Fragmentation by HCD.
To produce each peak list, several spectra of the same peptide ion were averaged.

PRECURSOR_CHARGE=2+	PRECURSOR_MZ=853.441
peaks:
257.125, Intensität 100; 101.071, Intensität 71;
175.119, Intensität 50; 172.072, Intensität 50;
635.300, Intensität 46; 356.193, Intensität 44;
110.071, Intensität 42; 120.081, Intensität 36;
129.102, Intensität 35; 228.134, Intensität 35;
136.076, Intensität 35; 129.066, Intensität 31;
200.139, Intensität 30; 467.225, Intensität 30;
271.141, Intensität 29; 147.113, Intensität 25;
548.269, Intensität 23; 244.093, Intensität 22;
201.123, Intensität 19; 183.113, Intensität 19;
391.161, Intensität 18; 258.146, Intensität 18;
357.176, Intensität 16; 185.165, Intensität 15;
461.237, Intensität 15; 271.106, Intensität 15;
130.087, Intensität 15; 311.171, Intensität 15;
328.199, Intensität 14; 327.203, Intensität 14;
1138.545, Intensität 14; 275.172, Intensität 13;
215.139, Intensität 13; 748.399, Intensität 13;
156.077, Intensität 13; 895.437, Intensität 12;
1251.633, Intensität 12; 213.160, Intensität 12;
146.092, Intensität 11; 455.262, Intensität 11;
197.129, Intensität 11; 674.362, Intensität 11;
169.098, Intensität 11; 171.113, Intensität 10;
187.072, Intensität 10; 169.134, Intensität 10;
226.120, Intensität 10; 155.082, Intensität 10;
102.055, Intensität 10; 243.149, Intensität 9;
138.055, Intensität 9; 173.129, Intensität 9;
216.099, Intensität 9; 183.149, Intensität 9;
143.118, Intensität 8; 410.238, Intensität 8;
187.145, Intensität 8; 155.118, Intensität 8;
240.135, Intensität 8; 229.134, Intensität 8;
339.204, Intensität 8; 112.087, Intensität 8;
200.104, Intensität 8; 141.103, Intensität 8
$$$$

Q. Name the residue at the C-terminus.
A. The residue is lysine (K).

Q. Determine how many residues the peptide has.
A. 16 amino acid residues.

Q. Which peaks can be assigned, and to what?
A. y1 +K (147.113), y2 +Q (275.172), y4 +GE (461.237), y5 +S (548.269), y6 +S (635.300), y10 (1138.545), y11 +I (1251.633), b2 +GA (129.066), b3 +Q (257.125), b4 +V (356.193), b5 +V (455.262), y1-H2O (129.102), y1-NH3 (130.087), y2-NH3 (258.146), a2 (101.071), a4 (328.199), internal QVV (327.203), internal IDQ (357.176), internal DQF (391.161), Imm-E (102.055), Imm-F (120.081)

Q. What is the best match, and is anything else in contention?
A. GAQVVIDQFISSGEQK
Chance of being right: 99%